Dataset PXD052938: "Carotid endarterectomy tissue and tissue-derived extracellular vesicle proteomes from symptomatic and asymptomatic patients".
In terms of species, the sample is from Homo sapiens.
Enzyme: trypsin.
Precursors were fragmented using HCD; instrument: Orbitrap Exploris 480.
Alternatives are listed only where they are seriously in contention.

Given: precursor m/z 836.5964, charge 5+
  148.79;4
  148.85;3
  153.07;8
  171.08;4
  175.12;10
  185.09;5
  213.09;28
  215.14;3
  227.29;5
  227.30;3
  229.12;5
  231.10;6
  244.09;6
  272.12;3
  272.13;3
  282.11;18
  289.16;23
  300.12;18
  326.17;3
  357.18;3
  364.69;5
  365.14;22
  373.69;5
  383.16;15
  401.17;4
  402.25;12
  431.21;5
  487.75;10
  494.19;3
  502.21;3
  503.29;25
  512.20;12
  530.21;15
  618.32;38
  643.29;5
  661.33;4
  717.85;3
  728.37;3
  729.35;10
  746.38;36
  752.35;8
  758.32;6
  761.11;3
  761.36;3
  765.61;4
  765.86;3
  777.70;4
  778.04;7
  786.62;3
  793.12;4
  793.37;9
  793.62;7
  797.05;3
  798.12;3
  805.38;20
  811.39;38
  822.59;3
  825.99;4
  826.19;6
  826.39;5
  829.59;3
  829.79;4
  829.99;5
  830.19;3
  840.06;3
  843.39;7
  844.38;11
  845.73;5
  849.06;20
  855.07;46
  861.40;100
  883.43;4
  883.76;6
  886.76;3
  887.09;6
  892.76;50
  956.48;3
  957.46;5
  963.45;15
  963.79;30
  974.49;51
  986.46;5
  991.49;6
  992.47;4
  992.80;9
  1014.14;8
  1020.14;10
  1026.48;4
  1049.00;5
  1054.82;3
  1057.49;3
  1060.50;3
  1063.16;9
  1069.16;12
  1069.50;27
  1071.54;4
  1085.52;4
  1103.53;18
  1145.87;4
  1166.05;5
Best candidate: EQGLRDIASTPHELYRN[Deamidated]DYATMLPDSTEIDQDTINR - 0.95
PTMs: deamidation on N17
Elemental formula: C176H276N50O66S
Theoretical neutral mass: 4177.9498 Da
Precursor mass error: -1.0 ppm
Bond coverage: 19 of 35
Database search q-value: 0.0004
Source protein: Collagen alpha-2(VI) chain (COL6A2, P12110)
Location: 198-233
Organism: Homo sapiens
Measured neutral mass: 4177.946 Da
Order not shown by the fragments: E1-T10, P11-E13, L14-N17, Y19-A20, P24-D25
Peaks accounted for: 175.12 -> y1, 185.09 -> int PD-CO, 213.09 -> int PD, 215.14 -> int TI, 229.12 -> int DI, 231.10 -> int TE, 244.09 -> int DQ, 272.13 -> y2-NH3, 282.11 -> int PDS-H2O, 289.16 -> y2, 300.12 -> int PDS, 326.17 -> int LPD, 357.18 -> int IDQ, 364.69 -> y6-H2O++, 373.69 -> y6++, 401.17 -> int PDST, 402.25 -> y3, 431.21 -> y7++, 487.75 -> y8++, 503.29 -> y4, 530.21 -> int PDSTE, 618.32 -> y5, 643.29 -> int PDSTEI, 661.33 -> b17+++, 717.85 -> b13++, 728.37 -> y6-H2O, 729.35 -> y6-NH3, 746.38 -> y6, 752.35 -> y13++, 777.70 -> b20+++, 778.04 -> b20+++ M+1, 811.39 -> b21+++, 843.39 -> y7-H2O, 844.38 -> y7-NH3, 855.07 -> b22+++, 861.40 -> y7, 892.76 -> b23+++, 956.48 -> y8-H2O, 957.46 -> y8-NH3, 963.45 -> b25+++, 963.79 -> b25+++ M+1, 974.49 -> y8, 991.49 -> b17++, 992.47 -> b26+++, 992.80 -> b26+++ M+1, 1049.00 -> b18++, 1069.16 -> b28+++, 1069.50 -> b28+++ M+1, 1071.54 -> b10, 1085.52 -> y9-H2O, 1103.53 -> y9, 1166.05 -> b20++